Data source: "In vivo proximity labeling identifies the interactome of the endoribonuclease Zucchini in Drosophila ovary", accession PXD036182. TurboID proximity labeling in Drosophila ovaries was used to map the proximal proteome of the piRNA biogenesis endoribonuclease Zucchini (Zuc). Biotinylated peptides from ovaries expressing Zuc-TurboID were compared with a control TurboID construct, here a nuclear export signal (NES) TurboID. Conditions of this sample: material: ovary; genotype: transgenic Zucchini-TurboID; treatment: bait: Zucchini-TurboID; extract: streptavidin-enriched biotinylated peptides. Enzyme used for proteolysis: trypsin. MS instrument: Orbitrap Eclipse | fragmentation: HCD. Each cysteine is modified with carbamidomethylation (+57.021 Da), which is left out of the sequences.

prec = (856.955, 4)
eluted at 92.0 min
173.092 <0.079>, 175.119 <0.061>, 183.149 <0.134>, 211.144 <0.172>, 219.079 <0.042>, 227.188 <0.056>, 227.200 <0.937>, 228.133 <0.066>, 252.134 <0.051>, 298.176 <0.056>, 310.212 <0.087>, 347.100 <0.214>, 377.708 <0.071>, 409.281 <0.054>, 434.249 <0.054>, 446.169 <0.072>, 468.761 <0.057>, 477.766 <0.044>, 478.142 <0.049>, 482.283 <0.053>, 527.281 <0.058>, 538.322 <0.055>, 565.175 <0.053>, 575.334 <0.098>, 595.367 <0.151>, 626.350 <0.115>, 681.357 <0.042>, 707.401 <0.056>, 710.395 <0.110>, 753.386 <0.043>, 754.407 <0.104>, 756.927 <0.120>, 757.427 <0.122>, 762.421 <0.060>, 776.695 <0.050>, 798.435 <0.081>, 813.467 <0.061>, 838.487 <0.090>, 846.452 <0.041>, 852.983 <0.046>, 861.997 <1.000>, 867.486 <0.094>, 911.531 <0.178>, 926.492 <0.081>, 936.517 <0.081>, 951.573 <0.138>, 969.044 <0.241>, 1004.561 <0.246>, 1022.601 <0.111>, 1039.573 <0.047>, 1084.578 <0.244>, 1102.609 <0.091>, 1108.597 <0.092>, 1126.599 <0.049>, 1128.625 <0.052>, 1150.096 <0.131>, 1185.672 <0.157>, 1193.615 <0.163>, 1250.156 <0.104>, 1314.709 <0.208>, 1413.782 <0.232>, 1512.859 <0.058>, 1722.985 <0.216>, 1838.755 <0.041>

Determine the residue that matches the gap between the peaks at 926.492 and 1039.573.
The gap equals 113.081 and corresponds to leucine or isoleucine (L/I), which has a residue mass of 113.084.

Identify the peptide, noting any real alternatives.
ATPLSTQVQLSMCADVPLVVEYAIKDLGHIR
Probability correct: 0.99

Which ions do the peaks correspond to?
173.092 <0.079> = b2+, 175.119 <0.061> = y1+, 183.149 <0.134> = int PL-CO, 211.144 <0.172> = int PL, 219.079 <0.042> = int SM, 227.188 <0.056> = ?, 227.200 <0.937> = ?, 228.133 <0.066> = int QV, 252.134 <0.051> = b3-H2O+, 298.176 <0.056> = int PLS, 310.212 <0.087> = int VPL, 347.100 <0.214> = int CAD, 377.708 <0.071> = ?, 409.281 <0.054> = int VPLV, 434.249 <0.054> = ?, 446.169 <0.072> = int CADV, 468.761 <0.057> = ?, 477.766 <0.044> = ?, 478.142 <0.049> = int MCAD, 482.283 <0.053> = y4+, 527.281 <0.058> = int PLSTQ, 538.322 <0.055> = int PLVVE, 565.175 <0.053> = ?, 575.334 <0.098> = ?, 595.367 <0.151> = y5+, 626.350 <0.115> = int PLSTQV, 681.357 <0.042> = b7-H2O+, 707.401 <0.056> = y12++, 710.395 <0.110> = y6+, 753.386 <0.043> = ?, 754.407 <0.104> = ?, 756.927 <0.120> = y13++, 757.427 <0.122> = y13++ 13C, 762.421 <0.060> = ?, 776.695 <0.050> = ?, 798.435 <0.081> = b8+, 813.467 <0.061> = y14++, 838.487 <0.090> = y7+, 846.452 <0.041> = ?, 852.983 <0.046> = ?, 861.997 <1.000> = y15++, 867.486 <0.094> = ?, 911.531 <0.178> = y16++, 926.492 <0.081> = b9+, 936.517 <0.081> = ?, 951.573 <0.138> = y8+, 969.044 <0.241> = y17++, 1004.561 <0.246> = y18++, 1022.601 <0.111> = y9+, 1039.573 <0.047> = b10+, 1084.578 <0.244> = y19++, 1102.609 <0.091> = ?, 1108.597 <0.092> = b11-H2O+, 1126.599 <0.049> = b11+, 1128.625 <0.052> = ?, 1150.096 <0.131> = y20++, 1185.672 <0.157> = y10+, 1193.615 <0.163> = y21++, 1250.156 <0.104> = y22++, 1314.709 <0.208> = y11+, 1413.782 <0.232> = y12+, 1512.859 <0.058> = y13+, 1722.985 <0.216> = y15+, 1838.755 <0.041> = ?

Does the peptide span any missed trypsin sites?
Number missed: 1, directly after K25.

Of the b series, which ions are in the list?
b2, b8, b9, b10 and b11.